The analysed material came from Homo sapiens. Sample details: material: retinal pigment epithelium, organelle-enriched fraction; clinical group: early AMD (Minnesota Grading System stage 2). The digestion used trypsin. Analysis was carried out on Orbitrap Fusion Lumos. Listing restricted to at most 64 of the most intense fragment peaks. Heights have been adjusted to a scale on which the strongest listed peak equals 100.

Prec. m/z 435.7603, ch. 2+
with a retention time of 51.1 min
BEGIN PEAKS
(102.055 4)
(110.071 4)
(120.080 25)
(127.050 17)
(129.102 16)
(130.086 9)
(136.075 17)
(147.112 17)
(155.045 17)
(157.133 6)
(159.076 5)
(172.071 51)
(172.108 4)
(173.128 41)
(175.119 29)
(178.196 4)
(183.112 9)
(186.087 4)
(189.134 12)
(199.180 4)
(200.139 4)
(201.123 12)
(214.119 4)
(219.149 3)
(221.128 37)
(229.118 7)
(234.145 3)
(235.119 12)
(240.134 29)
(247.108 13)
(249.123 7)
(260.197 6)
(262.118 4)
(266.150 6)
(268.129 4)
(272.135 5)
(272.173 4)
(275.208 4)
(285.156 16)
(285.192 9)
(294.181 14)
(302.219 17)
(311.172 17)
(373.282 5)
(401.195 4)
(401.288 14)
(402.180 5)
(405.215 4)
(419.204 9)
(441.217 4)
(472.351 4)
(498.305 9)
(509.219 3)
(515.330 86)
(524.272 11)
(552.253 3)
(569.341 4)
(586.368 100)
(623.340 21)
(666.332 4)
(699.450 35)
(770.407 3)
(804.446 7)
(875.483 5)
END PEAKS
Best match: GNLANVIR(+14.02) 0.90
Modified residues: methylation on R8
Formula: C37H67N13O11
Theoretical neutral mass: 869.5083 Da
Error: -2.6 ppm
Intensity explained: 44%
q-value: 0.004
Order taken from the database: G1-N2
Peak annotations:
- 586.37: y(5)
- 515.33: y(4)
- 172.07: b(2)
- 699.45: y(6)
- 155.05: b(2)-NH3
- 302.22: y(2)
- 285.16: b(3)
- 401.29: y(3)
- 189.13: y(1)
- 285.19: y(2)-NH3
- 498.31: y(4)-NH3
- 268.13: b(3)-NH3
- 569.34: y(5)-NH3
- 214.12: internal NV
- 186.09: internal AN
- 172.11: y(1)-NH3